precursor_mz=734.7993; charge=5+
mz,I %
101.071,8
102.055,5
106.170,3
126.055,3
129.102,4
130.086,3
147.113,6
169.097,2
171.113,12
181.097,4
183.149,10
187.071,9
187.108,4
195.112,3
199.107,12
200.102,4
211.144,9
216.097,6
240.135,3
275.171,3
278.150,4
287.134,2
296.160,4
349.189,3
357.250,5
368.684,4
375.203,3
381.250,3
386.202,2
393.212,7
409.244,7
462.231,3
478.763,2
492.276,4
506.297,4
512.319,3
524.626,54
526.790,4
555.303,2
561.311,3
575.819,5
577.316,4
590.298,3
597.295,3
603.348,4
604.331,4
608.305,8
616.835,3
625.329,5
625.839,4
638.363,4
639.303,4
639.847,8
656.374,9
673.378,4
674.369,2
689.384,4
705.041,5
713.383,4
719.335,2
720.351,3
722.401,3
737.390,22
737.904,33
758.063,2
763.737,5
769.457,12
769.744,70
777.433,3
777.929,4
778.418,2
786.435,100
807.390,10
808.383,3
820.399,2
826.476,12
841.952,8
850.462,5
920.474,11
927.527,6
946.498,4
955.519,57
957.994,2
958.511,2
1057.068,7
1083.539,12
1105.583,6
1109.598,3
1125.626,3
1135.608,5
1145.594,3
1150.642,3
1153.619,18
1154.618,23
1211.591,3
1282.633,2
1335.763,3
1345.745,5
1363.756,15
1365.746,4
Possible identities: {"RLLEGSLGEPTPLPPPTSQQPPVGAPHRASGTSPLK": "99%"}
Modifications: none; Chemical formula: C162H265N47O50; Calculated mass: 3668.9638 Da; Error: -1.0 ppm; Share of listed intensity explained: 82%; Bond coverage: 19 of 35; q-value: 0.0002; Source protein: Protein bassoon (BSN, Q9UPA5); Species: Homo sapiens; Precursor neutral mass: 3668.960 Da; Order not shown by the fragments: R1-E4, G5-S6, P16-Q19, P22-V23, G24-A25, P26-A29, S30-S33, P34-L35
Peak identities: 147.113 y1+; 357.250 y3+; 689.384 y7+; 1150.642 y11+; 575.819 y11++; 639.847 y13++; 737.904 y15++; 492.276 y15+++; 786.435 y16++; 524.626 y16+++; 850.462 y17++; 1057.068 y21++; 705.041 y21+++; 1105.583 y22++; 737.390 y22+++; 769.744 y23+++; 512.319 b4+; 656.374 b6+; 769.457 b7+; 826.476 b8+; 955.519 b9+; 526.790 b10++; 1153.619 b11+; 577.316 b11++; 625.839 b12++; 1363.756 b13+; 129.102 y1-H2O+; 130.086 y1-NH3+; 777.433 y16-H2O++; 777.929 y16-NH3++; 841.952 y17-NH3++; 1145.594 y23-NH3++; 638.363 b6-H2O+; 1135.608 b11-H2O+; 616.835 b12-H2O++; 1345.745 b13-H2O+; 673.378 b13-H2O++; 722.401 b14-NH3++; 927.527 a9+; 1125.626 a11+; 1335.763 a13+; 169.097 int(AP); 171.113 int(LG); 181.097 int(PT-H2O); 183.149 int(PL-CO); 187.071 int(EG); 195.112 int(PP); 199.107 int(PT); 211.144 int(PL); 216.097 int(SQ); 278.150 int(PTP-H2O); 296.160 int(PTP); 393.212 int(PPPT); 409.244 int(PTPL); 506.297 int(PTPLP); 603.348 int(PTPLPP); 608.305 int(PPPTSQ); 101.071 imm Q; 102.055 imm E; 1154.618 b11+ iso1

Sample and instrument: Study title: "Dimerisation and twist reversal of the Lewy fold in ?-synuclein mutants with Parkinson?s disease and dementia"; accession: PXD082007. Taxon: Homo sapiens. Sample details: material: brain; extract: sarkosyl-insoluble fraction; method: label-free LC-MS/MS, Q Exactive Plus. Digested with trypsin. Fragmentation technique: HCD.